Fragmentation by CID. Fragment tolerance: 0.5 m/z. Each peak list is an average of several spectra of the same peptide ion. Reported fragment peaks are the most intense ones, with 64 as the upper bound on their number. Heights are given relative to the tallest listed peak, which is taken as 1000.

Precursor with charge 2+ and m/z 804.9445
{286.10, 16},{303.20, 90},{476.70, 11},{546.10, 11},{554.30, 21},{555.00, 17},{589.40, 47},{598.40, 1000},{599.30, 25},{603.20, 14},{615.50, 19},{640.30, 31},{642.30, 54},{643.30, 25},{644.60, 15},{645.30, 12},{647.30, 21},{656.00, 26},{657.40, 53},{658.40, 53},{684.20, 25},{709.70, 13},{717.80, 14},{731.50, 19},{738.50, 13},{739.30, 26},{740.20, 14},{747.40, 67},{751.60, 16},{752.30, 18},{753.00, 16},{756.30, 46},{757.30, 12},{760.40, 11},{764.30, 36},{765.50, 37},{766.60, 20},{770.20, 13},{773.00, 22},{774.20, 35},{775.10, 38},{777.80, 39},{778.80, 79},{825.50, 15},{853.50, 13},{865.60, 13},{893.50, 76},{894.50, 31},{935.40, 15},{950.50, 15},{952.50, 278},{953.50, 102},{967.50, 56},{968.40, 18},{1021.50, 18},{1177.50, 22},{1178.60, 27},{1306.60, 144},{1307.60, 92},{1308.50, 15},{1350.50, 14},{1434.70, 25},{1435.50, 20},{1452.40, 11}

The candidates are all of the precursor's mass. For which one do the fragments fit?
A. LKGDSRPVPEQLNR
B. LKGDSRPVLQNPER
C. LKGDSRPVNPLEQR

C. Series b and y, matched ions: 12 for A, 12 for B and 17 for C.

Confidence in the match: 99%
Interpreted peaks: y10++ at 598.40, y8 at 952.50, b12 at 1306.60, y8 isotope at 953.50, b12 isotope at 1307.60, y2 at 303.20, b9 at 967.50, y5 at 642.30, b6 at 657.40, y6 at 756.30, b6-NH3 at 640.30, y10-NH3 at 1178.60, y11++ at 656.00, y5 isotope at 643.30, b13 at 1434.70, b13 isotope at 1435.50, b9 isotope at 968.40, y6 isotope at 757.30